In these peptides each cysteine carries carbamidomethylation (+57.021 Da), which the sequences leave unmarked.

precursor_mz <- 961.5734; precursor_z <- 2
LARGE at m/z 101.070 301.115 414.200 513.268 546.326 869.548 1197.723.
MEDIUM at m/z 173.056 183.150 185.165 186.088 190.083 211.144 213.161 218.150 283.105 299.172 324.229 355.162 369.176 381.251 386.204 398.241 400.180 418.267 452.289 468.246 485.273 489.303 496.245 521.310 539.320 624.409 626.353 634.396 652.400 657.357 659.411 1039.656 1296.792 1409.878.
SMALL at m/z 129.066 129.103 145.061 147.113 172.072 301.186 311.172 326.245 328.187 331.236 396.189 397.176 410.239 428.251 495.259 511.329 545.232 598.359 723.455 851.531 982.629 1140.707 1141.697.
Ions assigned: internal GA 129.066; y1-H2O 129.103; a2 145.061; y1 147.113; b2 173.056; internal LP-CO 183.150; internal IV-CO 185.165; internal GQ 186.088; internal LP 211.144; internal IV 213.161; y2 218.150; b3-H2O 283.105; internal GQI 299.172; b3 301.115; internal LPL 324.229; internal IVI 326.245; y3 331.236; internal GLPL 381.251; a4 386.204; b4-H2O 396.189; b4-NH3 397.176; internal GQIV 398.241; b4 414.200; y4 418.267; internal PLIGA 452.289; a5 485.273; y5 489.303; b5-H2O 495.259; b5-NH3 496.245; y11-H2O²⁺ 511.329; b5 513.268; internal PLIGAS 539.320; y6 546.326; a6 598.359; b6 626.353; y7 659.411; y9-H2O 851.531; y9 869.548; y10 982.629; y11 1039.656; y12 1140.707; y13 1197.723; y14 1296.792; y15 1409.878
Shortlist:
#1 DGQIVIVGTGLPLIGASLAK (prob. 99%)
Mods: none; Elemental formula: C87H152N22O26; Matched intensity: 80%; Precursor neutral mass: 1921.132 Da; Stretches of unproven order: D1-G2, P12-L13

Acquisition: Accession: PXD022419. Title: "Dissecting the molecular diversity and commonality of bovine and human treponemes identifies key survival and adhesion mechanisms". The sample: material: cell pellet. Digestion enzyme: trypsin. Data acquired on Q Exactive.